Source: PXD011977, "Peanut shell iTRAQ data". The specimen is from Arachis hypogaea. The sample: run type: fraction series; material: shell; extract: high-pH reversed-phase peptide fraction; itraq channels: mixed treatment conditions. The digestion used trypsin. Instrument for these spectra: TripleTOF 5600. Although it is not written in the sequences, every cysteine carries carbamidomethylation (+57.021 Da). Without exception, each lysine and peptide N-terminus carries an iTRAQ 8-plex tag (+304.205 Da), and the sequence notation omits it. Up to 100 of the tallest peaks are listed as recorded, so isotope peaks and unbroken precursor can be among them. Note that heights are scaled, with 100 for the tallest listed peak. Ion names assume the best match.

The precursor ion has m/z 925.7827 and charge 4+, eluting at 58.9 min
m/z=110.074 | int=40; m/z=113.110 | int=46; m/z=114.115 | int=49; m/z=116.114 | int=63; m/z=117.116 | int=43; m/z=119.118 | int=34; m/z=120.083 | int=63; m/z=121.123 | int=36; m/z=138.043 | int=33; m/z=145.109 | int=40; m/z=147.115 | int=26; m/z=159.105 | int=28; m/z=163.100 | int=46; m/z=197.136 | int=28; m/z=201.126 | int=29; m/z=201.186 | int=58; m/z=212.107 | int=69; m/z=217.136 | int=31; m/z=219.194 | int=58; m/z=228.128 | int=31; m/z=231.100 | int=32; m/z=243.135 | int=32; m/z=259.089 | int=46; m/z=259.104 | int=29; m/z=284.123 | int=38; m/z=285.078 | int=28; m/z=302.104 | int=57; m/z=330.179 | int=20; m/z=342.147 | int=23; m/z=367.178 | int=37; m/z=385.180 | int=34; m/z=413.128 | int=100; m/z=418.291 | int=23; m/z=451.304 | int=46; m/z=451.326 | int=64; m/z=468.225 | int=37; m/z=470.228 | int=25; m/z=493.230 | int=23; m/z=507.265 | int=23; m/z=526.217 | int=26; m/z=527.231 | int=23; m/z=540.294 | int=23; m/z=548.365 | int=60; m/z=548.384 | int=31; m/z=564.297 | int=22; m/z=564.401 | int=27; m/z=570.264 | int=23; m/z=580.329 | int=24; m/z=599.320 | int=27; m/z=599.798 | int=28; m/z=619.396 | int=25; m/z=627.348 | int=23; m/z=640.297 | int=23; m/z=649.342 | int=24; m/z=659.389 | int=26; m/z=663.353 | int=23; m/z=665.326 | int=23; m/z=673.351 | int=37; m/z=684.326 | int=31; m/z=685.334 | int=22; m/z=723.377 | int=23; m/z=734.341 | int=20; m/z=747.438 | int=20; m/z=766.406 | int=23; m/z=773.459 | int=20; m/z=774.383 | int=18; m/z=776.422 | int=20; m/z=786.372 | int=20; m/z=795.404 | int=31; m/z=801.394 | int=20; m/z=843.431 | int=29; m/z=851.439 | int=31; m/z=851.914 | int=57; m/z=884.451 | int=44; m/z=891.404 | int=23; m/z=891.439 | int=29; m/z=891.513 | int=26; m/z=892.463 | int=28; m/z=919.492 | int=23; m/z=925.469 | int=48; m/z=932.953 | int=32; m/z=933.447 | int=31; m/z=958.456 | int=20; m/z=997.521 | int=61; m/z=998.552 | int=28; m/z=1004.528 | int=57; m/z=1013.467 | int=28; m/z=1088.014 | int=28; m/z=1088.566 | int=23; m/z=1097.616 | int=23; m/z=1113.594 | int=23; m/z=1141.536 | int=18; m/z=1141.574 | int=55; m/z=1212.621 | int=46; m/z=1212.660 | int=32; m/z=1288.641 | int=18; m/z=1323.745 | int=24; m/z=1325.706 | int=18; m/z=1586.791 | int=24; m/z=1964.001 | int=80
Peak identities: 451.33 y1 +K, 548.37 y2 +P, 891.51 y5 +DVE, 776.42 b4, 891.44 b5 +D, 1004.53 b6 +I, 1141.57 b7 +H, 1212.62 b8 +A, 1325.71 b9 +L, 663.35 b9^2+, 1586.79 b11 +FN, 851.44 b12^2+ +D, 932.95 b13^2+ +Y, 1964.00 b14 +V, 1113.59 a7, 110.07 immonium H, 113.11 reporter ion, 114.12 reporter ion, 116.11 reporter ion, 117.12 reporter ion, 119.12 reporter ion, 121.12 reporter ion, 933.45 b13^2+ M+1
Best match: ENDLDIHALFNDYVPNPVLVIIDVEPK
Chance of being right: 0.99
Modifications: only the fixed ones
Chemical formula: C156[13C]14H267N39[15N]2O50
Error: +26.9 ppm
Backbone bonds with an ion: 13 of 26
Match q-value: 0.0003
Observed mass: 3699.102 Da
Order taken from the database: E1-L4, F10-N11, P15-I22, D23-E25